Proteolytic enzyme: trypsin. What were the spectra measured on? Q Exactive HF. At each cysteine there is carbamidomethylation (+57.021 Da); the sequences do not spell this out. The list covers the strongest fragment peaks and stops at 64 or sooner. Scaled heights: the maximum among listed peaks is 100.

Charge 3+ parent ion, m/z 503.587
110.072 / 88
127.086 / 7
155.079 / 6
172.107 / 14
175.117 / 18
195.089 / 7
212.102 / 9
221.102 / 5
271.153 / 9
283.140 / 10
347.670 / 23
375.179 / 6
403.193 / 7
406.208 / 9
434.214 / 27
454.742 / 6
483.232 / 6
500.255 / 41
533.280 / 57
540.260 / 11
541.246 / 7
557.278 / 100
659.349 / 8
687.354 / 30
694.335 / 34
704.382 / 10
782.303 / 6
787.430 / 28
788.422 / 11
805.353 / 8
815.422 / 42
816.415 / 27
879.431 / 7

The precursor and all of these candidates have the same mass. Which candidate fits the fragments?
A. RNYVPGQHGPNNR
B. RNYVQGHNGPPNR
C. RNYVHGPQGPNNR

A fits best. Matched b and y ion counts: 10 for A, 4 for B and 6 for C.

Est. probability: 99%
Fragment ions: 175.117: y1, 500.255: y4, 557.278: y5, 694.335: y6, 347.670: y6^2, 271.153: b2, 434.214: b3, 533.280: b4, 687.354: b6, 815.422: b7, 483.232: y4-NH3, 540.260: y5-NH3, 403.193: y7-NH3^2, 127.086: PG-CO internal, 155.079: PG internal, 195.089: HG internal, 212.102: PN internal, 283.140: PGQ internal, 110.072: H immonium